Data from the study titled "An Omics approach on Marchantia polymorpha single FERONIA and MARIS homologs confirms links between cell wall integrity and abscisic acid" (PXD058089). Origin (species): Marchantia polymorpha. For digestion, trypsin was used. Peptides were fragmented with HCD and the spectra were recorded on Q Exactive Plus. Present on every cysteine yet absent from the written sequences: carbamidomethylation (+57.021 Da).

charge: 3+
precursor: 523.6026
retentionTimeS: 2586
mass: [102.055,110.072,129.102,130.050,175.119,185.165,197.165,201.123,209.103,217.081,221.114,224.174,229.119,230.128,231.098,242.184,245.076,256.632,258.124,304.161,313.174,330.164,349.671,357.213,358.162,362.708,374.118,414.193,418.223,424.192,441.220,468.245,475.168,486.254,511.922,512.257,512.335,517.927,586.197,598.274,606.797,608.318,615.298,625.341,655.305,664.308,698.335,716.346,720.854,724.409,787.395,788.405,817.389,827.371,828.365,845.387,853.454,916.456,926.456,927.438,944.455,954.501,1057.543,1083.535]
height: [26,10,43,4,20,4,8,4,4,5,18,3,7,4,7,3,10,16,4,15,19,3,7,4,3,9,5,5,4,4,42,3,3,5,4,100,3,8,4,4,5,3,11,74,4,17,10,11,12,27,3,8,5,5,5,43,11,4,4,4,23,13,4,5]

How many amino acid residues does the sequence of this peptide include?
It has 13 residues.

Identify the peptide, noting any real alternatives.
KLDEETEVLAHER
Assignment confidence: 0.99

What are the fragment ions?
102.06 [imm. E]; 110.07 [imm. H]; 175.12 [y1+]; 201.12 [internal LD-CO]; 209.10 [internal AH]; 217.08 [internal DE-CO]; 221.11 [y3++]; 224.17 [b2-H2O+]; 229.12 [internal LD]; 231.10 [internal ET]; 242.18 [b2+]; 245.08 [internal DE]; 256.63 [y4++]; 304.16 [y2+]; 313.17 [y5++]; 330.16 [internal TEV]; 349.67 [b6-H2O++]; 357.21 [b3+]; 358.16 [internal LDE]; 362.71 [y6++]; 374.12 [internal DEE]; 414.19 [b7-H2O++]; 418.22 [y7-H2O++]; 424.19 [y3-NH3+]; 441.22 [y3+]; 468.25 [b4-H2O+]; 475.17 [internal DEET]; 486.25 [b4+]; 512.26 [y4+]; 517.93 [prec-NH3+++]; 598.27 [b5-NH3+]; 606.80 [y10++]; 608.32 [y5-NH3+]; 615.30 [b5+]; 625.34 [y5+]; 655.31 [y11-H2O++]; 664.31 [y11++]; 698.34 [b6-H2O+]; 716.35 [b6+]; 720.85 [y12++]; 724.41 [y6+]; 817.39 [a7+]; 827.37 [b7-H2O+]; 828.37 [b7-NH3+]; 845.39 [b7+]; 853.45 [y7+]; 916.46 [a8+]; 927.44 [b8-NH3+]; 944.46 [b8+]; 954.50 [y8+]; 1057.54 [b9+]; 1083.54 [y9+]

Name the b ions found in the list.
b2, b3, b4, b5, b6, b7, b8 and b9.

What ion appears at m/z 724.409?
m/z 724.409 represents y6+, namely the last 6 residues (VLAHER), charge 1+.

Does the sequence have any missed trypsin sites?
1 missed, following K1.

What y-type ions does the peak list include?
y1, y2, y3, y4, y5, y6, y7, y8, y9, y10, y11 and y12.